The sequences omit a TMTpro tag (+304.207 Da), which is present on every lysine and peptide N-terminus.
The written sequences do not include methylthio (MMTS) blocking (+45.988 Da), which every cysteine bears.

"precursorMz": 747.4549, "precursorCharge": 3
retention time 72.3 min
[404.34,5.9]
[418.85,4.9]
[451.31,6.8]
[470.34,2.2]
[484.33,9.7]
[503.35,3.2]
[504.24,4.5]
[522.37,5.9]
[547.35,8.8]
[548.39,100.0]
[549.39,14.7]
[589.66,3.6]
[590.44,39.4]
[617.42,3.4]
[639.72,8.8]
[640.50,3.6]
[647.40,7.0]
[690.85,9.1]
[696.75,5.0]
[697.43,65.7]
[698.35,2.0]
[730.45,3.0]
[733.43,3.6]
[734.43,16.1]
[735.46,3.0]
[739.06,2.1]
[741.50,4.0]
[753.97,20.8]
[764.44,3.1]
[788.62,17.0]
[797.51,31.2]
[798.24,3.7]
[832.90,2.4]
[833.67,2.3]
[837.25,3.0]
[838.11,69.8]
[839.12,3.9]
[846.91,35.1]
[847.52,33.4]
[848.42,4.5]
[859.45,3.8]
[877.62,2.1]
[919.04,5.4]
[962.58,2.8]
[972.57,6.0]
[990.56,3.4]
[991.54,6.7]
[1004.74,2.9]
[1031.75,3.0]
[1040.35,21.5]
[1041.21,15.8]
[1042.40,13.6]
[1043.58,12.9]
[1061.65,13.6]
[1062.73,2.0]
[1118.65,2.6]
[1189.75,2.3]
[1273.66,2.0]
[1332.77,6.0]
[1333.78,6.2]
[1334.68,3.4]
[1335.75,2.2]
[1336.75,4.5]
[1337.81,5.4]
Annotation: 451.31: y1, 548.39: y2, 647.40: y3, 734.43: y4, 847.52: y5, 962.58: y6, 1061.65: y7, 1273.66: y9, 919.04: y11++, 404.34: b1, 418.85: b2++, 484.33: b3++, 590.44: b5++, 639.72: b6++, 697.43: b7++, 753.97: b8++, 797.51: b9++, 846.91: b10++, 788.62: b9-H2O++, 838.11: b10-H2O++, 549.39: y2 iso1, 735.46: y4 iso1, 848.42: y5 iso1, 1062.73: y7 iso1
Best match: VKMPDVDISVPK - 0.99
Mods: only the fixed ones
Calculated monoisotopic mass: 2239.3432 Da
Explained intensity: 72%
Bond coverage: 10 of 11
Protein: Neuroblast differentiation-associated protein AHNAK (AHNAK, Q09666)
Taxon: Homo sapiens

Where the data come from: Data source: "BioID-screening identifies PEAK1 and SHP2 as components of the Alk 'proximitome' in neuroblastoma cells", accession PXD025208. This one is from Homo sapiens. Recorded for this sample: strain: neuroblastoma cell line expressing inducible ALK-BirA*; material: cells; extract: streptavidin pull-down of biotinylated proteins. The proteins had been digested by trypsin. Spectra were recorded on Orbitrap Fusion Lumos using CID fragmentation. Expect fragment mass errors of up to 0.5 m/z.